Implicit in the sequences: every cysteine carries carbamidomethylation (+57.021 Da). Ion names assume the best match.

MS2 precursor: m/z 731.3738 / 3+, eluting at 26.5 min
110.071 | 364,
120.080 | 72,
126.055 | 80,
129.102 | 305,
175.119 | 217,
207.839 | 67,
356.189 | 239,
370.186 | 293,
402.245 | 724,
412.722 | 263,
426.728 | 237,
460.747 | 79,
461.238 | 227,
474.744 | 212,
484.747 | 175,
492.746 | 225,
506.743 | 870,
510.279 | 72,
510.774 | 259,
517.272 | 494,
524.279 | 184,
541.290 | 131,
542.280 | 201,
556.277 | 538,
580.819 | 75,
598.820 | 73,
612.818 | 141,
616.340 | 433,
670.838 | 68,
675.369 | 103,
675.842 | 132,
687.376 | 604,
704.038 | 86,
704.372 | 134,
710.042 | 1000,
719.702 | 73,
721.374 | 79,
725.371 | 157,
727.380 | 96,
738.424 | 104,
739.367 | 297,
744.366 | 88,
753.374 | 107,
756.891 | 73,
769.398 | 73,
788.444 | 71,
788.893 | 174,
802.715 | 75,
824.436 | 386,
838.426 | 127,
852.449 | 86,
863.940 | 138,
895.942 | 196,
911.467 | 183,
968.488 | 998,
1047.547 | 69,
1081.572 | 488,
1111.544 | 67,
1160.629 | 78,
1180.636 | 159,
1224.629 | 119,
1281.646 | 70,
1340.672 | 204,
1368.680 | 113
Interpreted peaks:
175.12: y1
402.25: y4
517.27: y5
616.34: y6
687.38: y7
824.44: y8
412.72: y8++
911.47: y9
968.49: y10
484.75: y10++
1081.57: y11
541.29: y11++
1180.64: y12
1340.67: y13
670.84: y13++
727.38: y14++
739.37: b6
370.19: b6++
852.45: b7
426.73: b7++
506.74: b8++
1111.54: b9
556.28: b9++
1224.63: b10
612.82: b10++
1281.65: b11
1368.68: b12
753.37: b13++
788.89: b14++
838.43: b15++
895.94: b16++
675.37: b6-CH4SO
1047.55: b9-CH4SO
1160.63: b10-CH4SO
675.84: b12-H2O++
744.37: b13-H2O++
710.04: p-CH4SO+++
725.37: p-H2O+++
110.07: H immonium
Ranking:
  RINM[Oxidation]AHLCVIGSHAVN[Deamidated]GVAR 98%
Elemental formula: C91H154N32O27S2
Calculated mass: 2191.1103 Da
Mass error: -4.9 ppm
Bonds covered: 12 of 19
From protein: Glycogen phosphorylase, brain form (PYGB, P11216)
Residues: 439-458
Measured neutral mass: 2191.100 Da
Residues whose order the peaks leave open: R1-H6, G17-A19

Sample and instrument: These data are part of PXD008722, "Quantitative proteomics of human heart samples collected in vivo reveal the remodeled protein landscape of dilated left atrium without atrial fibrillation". The sample analysed here came from Homo sapiens. The sample: material: right atrium biopsy; clinical group: mitral valve regurgitation; fraction: 12. Protease: trypsin. The measurements used Q Exactive as the mass spectrometer and HCD for fragmentation.